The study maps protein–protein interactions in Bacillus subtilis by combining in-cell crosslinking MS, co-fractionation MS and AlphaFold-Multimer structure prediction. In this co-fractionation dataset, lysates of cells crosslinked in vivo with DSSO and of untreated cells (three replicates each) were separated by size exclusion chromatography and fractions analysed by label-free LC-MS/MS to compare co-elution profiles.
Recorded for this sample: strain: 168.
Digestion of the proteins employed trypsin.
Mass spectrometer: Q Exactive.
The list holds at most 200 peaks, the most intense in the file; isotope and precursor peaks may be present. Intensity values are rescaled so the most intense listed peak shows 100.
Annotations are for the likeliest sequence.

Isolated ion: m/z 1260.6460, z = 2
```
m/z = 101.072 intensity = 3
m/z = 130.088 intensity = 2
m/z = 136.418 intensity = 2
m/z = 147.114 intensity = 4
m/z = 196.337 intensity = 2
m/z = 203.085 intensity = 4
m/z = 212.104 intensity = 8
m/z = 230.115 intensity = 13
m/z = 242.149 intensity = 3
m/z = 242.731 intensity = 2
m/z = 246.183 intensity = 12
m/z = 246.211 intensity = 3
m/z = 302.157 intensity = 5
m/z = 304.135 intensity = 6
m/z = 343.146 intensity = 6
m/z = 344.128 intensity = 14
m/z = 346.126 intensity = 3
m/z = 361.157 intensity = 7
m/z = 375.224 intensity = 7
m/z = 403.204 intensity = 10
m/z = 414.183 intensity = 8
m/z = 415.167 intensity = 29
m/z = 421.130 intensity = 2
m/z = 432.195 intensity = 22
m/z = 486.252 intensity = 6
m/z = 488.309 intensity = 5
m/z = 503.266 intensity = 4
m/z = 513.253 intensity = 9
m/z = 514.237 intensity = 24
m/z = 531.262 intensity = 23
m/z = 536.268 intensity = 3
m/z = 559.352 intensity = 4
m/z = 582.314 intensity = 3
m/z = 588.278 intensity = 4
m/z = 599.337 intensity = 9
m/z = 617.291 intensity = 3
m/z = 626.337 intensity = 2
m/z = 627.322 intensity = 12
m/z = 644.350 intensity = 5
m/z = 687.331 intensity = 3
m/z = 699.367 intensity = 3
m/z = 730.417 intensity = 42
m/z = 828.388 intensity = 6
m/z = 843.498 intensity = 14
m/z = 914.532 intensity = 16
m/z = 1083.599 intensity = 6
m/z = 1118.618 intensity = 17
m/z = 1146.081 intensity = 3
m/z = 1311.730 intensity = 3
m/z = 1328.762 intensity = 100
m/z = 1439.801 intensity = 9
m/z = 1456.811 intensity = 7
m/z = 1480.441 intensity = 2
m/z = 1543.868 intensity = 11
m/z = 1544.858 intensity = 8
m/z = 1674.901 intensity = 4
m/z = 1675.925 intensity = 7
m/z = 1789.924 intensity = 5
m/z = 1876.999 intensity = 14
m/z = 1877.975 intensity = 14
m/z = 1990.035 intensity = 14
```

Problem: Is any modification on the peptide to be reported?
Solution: No modification to report.

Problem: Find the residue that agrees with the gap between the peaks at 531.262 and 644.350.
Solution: A gap of 113.088 fits leucine or isoleucine (L/I), residue mass 113.084.

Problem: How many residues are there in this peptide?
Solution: 24 residues in total.

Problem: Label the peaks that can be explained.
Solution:
101.072 a1
130.088 y1-NH3
147.114 y1
203.085 internal MA
212.104 b2-H2O
230.115 b2
242.149 internal AIG
246.183 y2
302.157 internal MAV
304.135 internal TMA
343.146 b3-H2O
344.128 b3-NH3
361.157 b3
375.224 y3
403.204 internal TMAV
414.183 b4-H2O
415.167 b4-NH3
432.195 b4
488.309 y4
503.266 a5
513.253 b5-H2O
514.237 b5-NH3
531.262 b5
559.352 y5
626.337 b6-H2O
627.322 b6-NH3
644.350 b6
730.417 y7
828.388 b8-H2O
843.498 y8
914.532 y9
1118.618 y11
1146.081 y22++
1311.730 y13-NH3
1328.762 y13
1439.801 y14-NH3
1456.811 y14
1543.868 y15
1544.858 y15 13C
1674.901 y16
1789.924 y17
1990.035 y19

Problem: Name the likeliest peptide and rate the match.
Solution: QTMAVISDMSQPLGFAIGNALEVK [99%]

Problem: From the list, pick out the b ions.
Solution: b2, b3, b4, b5 and b6.

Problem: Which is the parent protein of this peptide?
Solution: Pyrimidine-nucleoside phosphorylase (pdp, P39142), residues 231 to 254.